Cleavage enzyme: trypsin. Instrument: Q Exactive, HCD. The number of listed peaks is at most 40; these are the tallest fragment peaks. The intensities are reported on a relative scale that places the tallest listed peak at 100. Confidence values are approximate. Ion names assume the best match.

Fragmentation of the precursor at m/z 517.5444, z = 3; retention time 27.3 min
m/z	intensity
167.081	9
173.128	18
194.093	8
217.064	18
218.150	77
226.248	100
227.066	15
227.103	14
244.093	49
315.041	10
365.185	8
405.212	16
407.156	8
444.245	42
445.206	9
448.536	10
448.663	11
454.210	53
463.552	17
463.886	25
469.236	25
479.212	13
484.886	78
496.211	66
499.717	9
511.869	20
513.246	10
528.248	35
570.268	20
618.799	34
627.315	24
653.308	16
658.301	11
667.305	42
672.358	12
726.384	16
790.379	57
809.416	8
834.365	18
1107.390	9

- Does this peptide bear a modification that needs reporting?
  Yes: oxidation on M1 and phosphorylation on S2.

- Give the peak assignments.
  484.886 -> precursor-H3PO4+++, 218.150 -> y2, 496.211 -> precursor-CH4SO+++, 444.245 -> y4, 618.799 -> y11++, 511.869 -> precursor-NH3+++, 570.268 -> y10++, 217.064 -> b2-H3PO4, 405.212 -> y7++, 653.308 -> y12-H3PO4++, 672.358 -> y6, 448.663 -> b8-H3PO4++, 513.246 -> y9++, 315.041 -> b2, 1107.390 -> b9, 809.416 -> y7

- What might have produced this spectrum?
  #1 M[Oxidation]S[Phospho]PNSEHDIPEAK | 99%
Apparently also in the isolation window: DQYVYM[Oxidation]AK (2+, m/z 517.24): 244.093 -> b2, 365.185 -> y3, 407.156 -> b3, 528.248 -> y4, 627.315 -> y5, 790.379 -> y6